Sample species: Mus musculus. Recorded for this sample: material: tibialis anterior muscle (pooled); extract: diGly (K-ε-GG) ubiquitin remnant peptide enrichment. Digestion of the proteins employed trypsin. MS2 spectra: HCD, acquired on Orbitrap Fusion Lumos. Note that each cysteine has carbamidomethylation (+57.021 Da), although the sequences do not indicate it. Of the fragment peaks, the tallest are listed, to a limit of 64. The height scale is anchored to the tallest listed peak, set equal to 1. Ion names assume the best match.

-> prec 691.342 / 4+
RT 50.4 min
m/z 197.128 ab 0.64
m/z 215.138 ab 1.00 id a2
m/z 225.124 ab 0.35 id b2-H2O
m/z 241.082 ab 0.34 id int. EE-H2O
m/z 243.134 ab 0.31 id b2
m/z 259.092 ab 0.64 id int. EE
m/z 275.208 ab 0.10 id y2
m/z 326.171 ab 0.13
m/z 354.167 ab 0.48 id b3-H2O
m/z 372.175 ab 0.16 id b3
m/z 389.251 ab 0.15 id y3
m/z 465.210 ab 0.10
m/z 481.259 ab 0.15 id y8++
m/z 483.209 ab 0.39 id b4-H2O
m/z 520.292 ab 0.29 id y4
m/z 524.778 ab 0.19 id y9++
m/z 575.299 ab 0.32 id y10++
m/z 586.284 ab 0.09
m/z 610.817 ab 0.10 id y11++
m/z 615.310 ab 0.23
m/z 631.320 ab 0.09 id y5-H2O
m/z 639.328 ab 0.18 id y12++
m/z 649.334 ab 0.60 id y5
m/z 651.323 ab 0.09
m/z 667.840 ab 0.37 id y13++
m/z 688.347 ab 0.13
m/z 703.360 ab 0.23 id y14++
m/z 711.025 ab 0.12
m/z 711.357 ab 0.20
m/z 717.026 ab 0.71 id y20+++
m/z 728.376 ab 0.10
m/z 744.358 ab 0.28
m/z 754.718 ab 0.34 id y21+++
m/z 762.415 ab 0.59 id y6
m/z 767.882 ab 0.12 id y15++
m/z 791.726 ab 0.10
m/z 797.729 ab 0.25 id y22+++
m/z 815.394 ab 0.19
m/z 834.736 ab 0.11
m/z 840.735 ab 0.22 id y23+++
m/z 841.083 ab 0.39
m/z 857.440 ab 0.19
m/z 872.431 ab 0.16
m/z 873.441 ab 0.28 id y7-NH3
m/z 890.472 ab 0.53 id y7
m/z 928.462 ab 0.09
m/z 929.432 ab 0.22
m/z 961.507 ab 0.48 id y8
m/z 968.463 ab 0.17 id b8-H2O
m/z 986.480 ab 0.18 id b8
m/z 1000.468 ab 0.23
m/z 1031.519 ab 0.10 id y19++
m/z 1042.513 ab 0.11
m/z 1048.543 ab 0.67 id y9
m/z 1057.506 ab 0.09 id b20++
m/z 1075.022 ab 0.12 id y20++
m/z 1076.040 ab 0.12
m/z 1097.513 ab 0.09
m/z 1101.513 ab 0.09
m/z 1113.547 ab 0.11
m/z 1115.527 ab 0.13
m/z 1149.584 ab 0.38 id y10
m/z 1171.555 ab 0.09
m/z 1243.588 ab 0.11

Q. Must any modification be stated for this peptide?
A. No reportable modification.

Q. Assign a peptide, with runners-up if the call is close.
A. ELEEISERLEEAGGATSAQIEMNKK
Confidence: confident, 99%
Other candidates: nothing close